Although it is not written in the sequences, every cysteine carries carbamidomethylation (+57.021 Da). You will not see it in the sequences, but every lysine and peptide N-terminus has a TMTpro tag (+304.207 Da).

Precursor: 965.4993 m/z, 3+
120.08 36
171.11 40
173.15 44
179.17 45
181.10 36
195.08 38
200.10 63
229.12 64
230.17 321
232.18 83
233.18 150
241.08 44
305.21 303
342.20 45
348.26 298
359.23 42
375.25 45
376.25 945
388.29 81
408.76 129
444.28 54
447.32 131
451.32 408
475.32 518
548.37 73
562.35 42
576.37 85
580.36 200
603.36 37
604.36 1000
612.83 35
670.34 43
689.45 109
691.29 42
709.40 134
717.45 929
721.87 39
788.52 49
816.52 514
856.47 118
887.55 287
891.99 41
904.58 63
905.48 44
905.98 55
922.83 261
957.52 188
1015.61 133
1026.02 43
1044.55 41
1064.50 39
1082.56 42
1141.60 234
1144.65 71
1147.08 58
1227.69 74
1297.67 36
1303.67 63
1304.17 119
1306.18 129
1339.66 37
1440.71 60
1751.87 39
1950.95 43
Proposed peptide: AVEIVAQEM[Oxidation]VTDM[Oxidation]PSTFEEK 0.90
Mods: oxidation on M9 and oxidation on M13
Molecular formula: C113[13C]14H206N24[15N]4O43S2
Matched intensity: 75%
Backbone bonds with an ion: 15 of 19
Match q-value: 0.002
Neutral mass: 2893.476 Da
Order taken from the database: M9-M13
Explained peaks: 120.08 imm F | 171.11 internal VA | 200.10 internal AQ | 229.12 internal VE | 305.21 tag ion | 342.20 internal VEI | 348.26 a1 | 376.25 b1 | 447.32 a2 | 451.32 y1 | 475.32 b2 | 562.35 y2-H2O | 576.37 a3 | 580.36 y2 | 604.36 b3 | 689.45 a4 | 691.29 internal PSTFEE | 709.40 y3 | 717.45 b4 | 788.52 a5 | 816.52 b5 | 856.47 y4 | 887.55 b6 | 957.52 y5 | 1015.61 b7 | 1044.55 y6 | 1141.60 y7 | 1144.65 b8 | 1227.69 b9-CH4SO | 1339.66 y9-CH4SO | 1440.71 y10-CH4SO

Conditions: Sample origin: Rattus norvegicus. Sample conditions: material: whole brain. Enzymatic digestion was performed using trypsin. Recorded with HCD fragmentation (instrument: Orbitrap Fusion).